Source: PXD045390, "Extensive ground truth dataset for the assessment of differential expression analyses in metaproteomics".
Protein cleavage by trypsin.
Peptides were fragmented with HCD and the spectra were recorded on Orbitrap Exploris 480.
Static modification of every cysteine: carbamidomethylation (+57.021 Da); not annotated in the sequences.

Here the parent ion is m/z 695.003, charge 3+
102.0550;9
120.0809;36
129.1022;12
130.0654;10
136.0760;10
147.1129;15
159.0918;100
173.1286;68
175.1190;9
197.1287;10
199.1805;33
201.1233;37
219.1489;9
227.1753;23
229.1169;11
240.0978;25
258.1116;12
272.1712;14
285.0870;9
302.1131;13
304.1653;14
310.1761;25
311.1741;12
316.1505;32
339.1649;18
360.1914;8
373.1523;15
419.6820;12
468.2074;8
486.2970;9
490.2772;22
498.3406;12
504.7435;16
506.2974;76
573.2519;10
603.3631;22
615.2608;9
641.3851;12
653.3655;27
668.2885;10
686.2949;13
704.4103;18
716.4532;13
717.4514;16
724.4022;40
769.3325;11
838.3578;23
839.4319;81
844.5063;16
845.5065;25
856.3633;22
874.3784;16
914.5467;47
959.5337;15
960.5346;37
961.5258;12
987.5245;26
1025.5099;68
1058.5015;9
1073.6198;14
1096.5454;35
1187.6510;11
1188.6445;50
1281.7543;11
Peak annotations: 102.0550 = a1; 120.0809 = F immonium; 129.1022 = y1-H2O; 136.0760 = Y immonium; 147.1129 = y1; 159.0918 = W immonium; 173.1286 = int(SL-CO); 197.1287 = int(PV); 201.1233 = int(SL); 229.1169 = int(VE); 240.0978 = b2-H2O; 258.1116 = b2; 302.1131 = int(WD); 310.1761 = y2; 339.1649 = b3-H2O; 360.1914 = int(PVY); 373.1523 = int(AWD); 468.2074 = b4-H2O; 504.7435 = y8-NH3++; 506.2974 = y4; 615.2608 = b5; 653.3655 = y5; 668.2885 = b6-H2O; 686.2949 = b6; 724.4022 = y6; 769.3325 = b7-H2O; 839.4319 = y7; 856.3633 = b8-H2O; 874.3784 = b8; 1025.5099 = y8; 1058.5015 = b10; 1096.5454 = y9
Top candidate: EQVEEATSLAWDAFPVYK
Estimated confidence: 0.99
PTMs: none; Molecular formula: C96H139N21O31; Calculated monoisotopic mass: 2081.9946 Da; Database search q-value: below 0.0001; Stretches of unproven order: E1-Q2, V3-E5, T7-S8, P15-V16
Probably mixed in: IITSALPGSTTEPLTIPAFR (3+, m/z 695.72): 175.1190 = y1; 227.1753 = b2; 490.2772 = y4; 603.3631 = y5; 704.4103 = y6; 914.5467 = y8